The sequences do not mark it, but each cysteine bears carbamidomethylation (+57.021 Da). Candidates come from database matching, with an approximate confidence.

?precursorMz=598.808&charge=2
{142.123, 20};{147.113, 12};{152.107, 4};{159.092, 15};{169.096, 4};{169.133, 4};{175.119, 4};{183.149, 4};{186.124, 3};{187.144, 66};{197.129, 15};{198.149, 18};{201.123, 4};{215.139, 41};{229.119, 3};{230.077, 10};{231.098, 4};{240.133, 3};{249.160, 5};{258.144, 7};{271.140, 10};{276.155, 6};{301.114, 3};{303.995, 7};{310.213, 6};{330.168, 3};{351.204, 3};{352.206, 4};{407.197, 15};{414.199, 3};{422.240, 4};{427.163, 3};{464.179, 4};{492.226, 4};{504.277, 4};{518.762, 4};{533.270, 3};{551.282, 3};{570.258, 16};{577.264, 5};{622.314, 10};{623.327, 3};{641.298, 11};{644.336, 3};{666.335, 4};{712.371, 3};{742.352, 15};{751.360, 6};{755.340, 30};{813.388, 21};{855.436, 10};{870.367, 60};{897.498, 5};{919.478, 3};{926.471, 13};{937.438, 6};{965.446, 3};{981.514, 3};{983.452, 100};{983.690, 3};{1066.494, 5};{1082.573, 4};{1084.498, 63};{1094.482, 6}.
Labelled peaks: 175.12 y1 +R, 742.35 y5, 813.39 y6 +A, 407.20 y6++, 926.47 y7 +L, 271.14 b3 +AAQ, 518.76 y8-H2O++
Best hit: AAQLAFEYQR
Chance of being right: 90%
Modifications: none
Bonds covered: 4 of 9
Observed mass: 1195.601 Da
Residues the ladder does not order: A1-Q3, F6-Q9
Looks chimeric with: EEWEAEFQK, charge 2, m/z 598.27; its peaks: 147.11 y1, 422.24 y3, 551.28 y4, 622.31 y5, 751.36 y6, 937.44 y7

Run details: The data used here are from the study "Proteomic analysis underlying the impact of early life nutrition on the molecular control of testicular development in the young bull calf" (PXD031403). The sample comes from Bos taurus. Sample details: material: testes parenchyma. The digestion used trypsin. Acquisition: HCD on Q Exactive.